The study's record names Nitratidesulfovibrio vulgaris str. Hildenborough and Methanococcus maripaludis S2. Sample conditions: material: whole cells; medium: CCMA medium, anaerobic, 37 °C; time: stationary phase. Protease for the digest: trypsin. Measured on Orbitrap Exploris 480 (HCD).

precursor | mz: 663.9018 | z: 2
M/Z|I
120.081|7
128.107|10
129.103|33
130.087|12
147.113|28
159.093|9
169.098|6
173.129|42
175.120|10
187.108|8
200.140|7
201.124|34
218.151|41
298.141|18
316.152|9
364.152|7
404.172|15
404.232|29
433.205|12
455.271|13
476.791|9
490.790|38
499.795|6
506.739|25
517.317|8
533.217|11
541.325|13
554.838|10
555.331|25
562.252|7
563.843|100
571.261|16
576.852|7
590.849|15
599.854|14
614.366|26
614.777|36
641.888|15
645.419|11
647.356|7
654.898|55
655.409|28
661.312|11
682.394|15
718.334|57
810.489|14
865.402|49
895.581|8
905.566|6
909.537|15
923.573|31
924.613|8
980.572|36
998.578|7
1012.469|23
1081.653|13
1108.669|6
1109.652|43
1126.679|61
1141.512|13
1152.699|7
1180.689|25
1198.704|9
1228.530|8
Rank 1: VTPLRDKLWAK (prob. 0.99)
Molecular formula: C62H103N17O15; Calculated mass: 1325.7820 Da; Cleavages seen: 7 of 10; Protein's organism: Nitratidesulfovibrio vulgaris; Neutral mass: 1325.789 Da
Ion assignments:
129.103 → y1-18
130.087 → y1-17
147.113 → y1
159.093 → imm(W)
173.129 → a2
200.140 → y2-18
201.124 → b2
218.151 → y2
404.232 → y3
517.317 → y4
554.838 → y9-18^2
555.331 → b9^2
563.843 → y9^2
590.849 → b10^2
614.366 → y10^2
654.898 → precursor-18^2
682.394 → b6
810.489 → b7
895.581 → a8
905.566 → b8-18
923.573 → b8
1081.653 → a9
1108.669 → y9-18
1109.652 → b9
1126.679 → y9
1152.699 → a10
1180.689 → b10